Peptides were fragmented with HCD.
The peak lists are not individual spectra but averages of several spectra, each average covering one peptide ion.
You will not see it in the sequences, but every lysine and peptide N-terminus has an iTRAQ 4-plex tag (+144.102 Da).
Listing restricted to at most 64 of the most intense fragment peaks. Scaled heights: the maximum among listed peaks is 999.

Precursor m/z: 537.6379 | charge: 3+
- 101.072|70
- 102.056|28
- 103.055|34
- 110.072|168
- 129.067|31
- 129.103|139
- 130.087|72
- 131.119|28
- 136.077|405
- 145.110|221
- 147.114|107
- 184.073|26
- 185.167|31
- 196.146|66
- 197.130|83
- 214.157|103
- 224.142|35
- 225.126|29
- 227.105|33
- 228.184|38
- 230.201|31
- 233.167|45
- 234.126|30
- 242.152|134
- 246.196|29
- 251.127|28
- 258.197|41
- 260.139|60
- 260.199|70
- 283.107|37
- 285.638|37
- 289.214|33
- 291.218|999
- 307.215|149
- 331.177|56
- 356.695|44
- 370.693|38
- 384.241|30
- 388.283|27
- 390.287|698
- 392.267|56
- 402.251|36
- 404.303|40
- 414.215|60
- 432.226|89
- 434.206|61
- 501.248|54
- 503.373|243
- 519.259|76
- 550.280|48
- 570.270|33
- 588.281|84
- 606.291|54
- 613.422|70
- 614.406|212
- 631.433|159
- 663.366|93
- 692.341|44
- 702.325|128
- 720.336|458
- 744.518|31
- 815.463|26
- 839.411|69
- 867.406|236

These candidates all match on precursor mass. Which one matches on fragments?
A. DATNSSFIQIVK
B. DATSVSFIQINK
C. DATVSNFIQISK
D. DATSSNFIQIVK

DATSSNFIQIVK (D).

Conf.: 99%
Peak assignments: 291.22 = y1, 390.29 = y2, 503.37 = y3, 631.43 = y4, 744.52 = y5, 260.14 = b1, 331.18 = b2, 432.23 = b3, 519.26 = b4, 606.29 = b5, 720.34 = b6, 867.41 = b7, 613.42 = y4-H2O, 614.41 = y4-NH3, 414.22 = b3-H2O, 501.25 = b4-H2O, 588.28 = b5-H2O, 702.33 = b6-H2O, 692.34 = a6, 839.41 = a7, 214.16 = int IQ-CO, 242.15 = int IQ, 101.07 = imm. Q, 145.11 = whole tag